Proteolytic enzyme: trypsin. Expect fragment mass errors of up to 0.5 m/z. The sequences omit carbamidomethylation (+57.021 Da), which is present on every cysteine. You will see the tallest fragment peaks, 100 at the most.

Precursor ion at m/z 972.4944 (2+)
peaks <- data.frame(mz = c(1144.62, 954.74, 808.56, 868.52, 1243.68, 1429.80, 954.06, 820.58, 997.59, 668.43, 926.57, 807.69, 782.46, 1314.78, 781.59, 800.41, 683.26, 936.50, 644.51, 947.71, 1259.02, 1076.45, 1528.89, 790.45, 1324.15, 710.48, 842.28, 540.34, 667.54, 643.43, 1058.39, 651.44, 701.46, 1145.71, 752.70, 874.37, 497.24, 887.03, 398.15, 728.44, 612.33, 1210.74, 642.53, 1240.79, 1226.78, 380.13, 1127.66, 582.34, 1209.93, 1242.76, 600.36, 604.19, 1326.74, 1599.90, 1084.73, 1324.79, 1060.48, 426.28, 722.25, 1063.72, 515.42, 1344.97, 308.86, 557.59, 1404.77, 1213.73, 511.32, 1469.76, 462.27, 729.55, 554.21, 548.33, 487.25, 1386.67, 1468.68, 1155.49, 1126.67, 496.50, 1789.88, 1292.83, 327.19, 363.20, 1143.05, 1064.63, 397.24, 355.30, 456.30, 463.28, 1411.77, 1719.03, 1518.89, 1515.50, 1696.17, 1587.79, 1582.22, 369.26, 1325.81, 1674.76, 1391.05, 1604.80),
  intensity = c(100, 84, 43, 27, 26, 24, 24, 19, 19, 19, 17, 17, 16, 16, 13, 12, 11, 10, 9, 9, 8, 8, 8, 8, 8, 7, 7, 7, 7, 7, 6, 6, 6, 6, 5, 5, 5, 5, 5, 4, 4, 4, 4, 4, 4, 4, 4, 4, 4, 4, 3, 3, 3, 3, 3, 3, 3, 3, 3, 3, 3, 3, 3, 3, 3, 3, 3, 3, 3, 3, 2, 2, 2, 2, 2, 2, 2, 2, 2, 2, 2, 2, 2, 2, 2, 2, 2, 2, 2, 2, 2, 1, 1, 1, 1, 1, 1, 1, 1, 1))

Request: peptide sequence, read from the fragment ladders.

The 2+ precursor ion, m/z 972.4944, has neutral mass 1942.974 Da.

y series read C-terminus first; origin at water plus a proton (19.018):
y? 426.28: +407.26 = residues left unassigned
y? 540.34: +114.06 = N
y? 668.43: +128.09 = K/Q
y? 781.59: +113.16 = L/I
y? 868.52: +86.93 = S
y? 997.59: +129.07 = E
y? 1144.62: +147.03 = F
y? 1243.68: +99.06 = V
y? 1314.78: +71.10 = A
y? 1429.80: +115.02 = D
y? 1528.89: +99.09 = V
y? 1599.90: +71.01 = A
MH+ exceeds the last y ion by 344.08, corresponding to residues left unassigned

b ions in order from the N-terminus, measured from a proton (1.007):
b? 515.42: +514.41 = residues left unassigned
b? 701.46: +186.04 = a gap that may be W, or A + D, or E + G, or S + V (this step gives no order)
b? 800.41: +98.95 = V
b? 1076.45: +276.04 = a gap that may be E + F, or E + M(+15.99), or L/I + Y (this step gives no order)
b? 1404.77: +328.32 = residues left unassigned
b? 1789.88: +385.11 = residues left unassigned
From the last b ion up to MH+ less water: 136.09 = residues left unassigned

From b 1789.88, y 426.28 and the neutral mass: 271.17 = a gap that may be D + R (this step gives no order)

Reading, N- to C-terminus: <344.08>AVDAVFESL(K/Q)N<271.17><136.09> (unresolved stretches are given as masses). Read L as L or I.

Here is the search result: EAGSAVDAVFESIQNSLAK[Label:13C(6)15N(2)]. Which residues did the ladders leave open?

EAGS weighs 344.133, for the gap of 344.08.
SLA weighs 271.153, for the gap of 271.17.
K[Label:13C(6)15N(2)] weighs 136.109, for the gap of 136.09.
Total: 1942.973 Da calculated, 1942.974 Da from the precursor.

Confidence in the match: 0.99
Matched peaks: {"327.19": "b4-H2O", "398.15": "b5-H2O", "426.28": "y4", "487.25": "a6", "497.24": "b6-H2O", "515.42": "b6", "540.34": "y5", "612.33": "b7-H2O", "651.44": "y6-NH3", "668.43": "y6", "683.26": "b8-H2O", "701.46": "b8", "781.59": "y7", "782.46": "b9-H2O", "800.41": "b9", "868.52": "y8", "997.59": "y9", "1076.45": "b11", "1126.67": "y10-H2O", "1127.66": "y10-NH3", "1144.62": "y10", "1145.71": "y10 M+1", "1226.78": "y11-NH3", "1243.68": "y11", "1314.78": "y12", "1386.67": "b14-H2O", "1404.77": "b14", "1411.77": "y13-H2O", "1429.80": "y13", "1528.89": "y14", "1587.79": "b16-H2O", "1599.90": "y15", "1789.88": "b18"}